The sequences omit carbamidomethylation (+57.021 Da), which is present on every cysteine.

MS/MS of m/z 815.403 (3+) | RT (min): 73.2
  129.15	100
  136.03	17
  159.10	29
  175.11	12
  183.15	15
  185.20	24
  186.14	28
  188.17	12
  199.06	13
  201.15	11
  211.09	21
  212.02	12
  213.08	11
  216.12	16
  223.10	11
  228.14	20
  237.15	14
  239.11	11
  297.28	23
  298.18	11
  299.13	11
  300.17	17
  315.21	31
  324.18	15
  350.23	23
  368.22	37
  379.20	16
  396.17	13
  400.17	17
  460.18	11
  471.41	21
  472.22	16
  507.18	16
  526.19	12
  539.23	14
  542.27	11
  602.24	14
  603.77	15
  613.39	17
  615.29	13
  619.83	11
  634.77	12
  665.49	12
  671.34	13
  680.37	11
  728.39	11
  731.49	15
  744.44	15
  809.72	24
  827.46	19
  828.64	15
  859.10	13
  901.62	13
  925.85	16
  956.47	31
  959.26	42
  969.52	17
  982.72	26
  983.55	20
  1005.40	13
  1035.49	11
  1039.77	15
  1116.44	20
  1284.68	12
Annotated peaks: 175.11 is y1+ +R | 400.17 is y4+ +PGA | 471.41 is y5+ +A | 542.27 is y6+ +A | 613.39 is y7+ +A | 728.39 is y8+ +D | 827.46 is y9+ +V | 956.47 is y10+ +E | 603.77 is y12++ +HL | 982.72 is y19++ | 368.22 is b3+ +ETH | 619.83 is b11++ | 859.10 is b15++ | 228.14 is y2-H2O+ | 350.23 is b3-H2O+ | 159.10 is Imm-W
Possible sequences:
#1 ETHLGDWQGLTHLEVDAAAPGAR, almost certain, 99%
Theoretical neutral mass: 2443.1880 Da
Share of listed intensity explained: 27%
Backbone bonds with an ion: 11 of 22
Source protein: Phosphoglycerate mutase (MSMEI_4467, I7GCI6)
Protein positions: 84-106
Organism: Mycolicibacterium smegmatis

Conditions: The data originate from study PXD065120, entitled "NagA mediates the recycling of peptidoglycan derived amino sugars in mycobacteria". The specimen is from Mycolicibacterium smegmatis. Experimental condition: material: whole cells; medium: Middlebrook 7H9; time: mid-exponential phase (OD600 0.8); genotype: nagA deletion mutant. Proteins were proteolysed with trypsin. Acquired on Orbitrap Fusion. Fragments were measured at unit resolution, so match them within 0.5 m/z.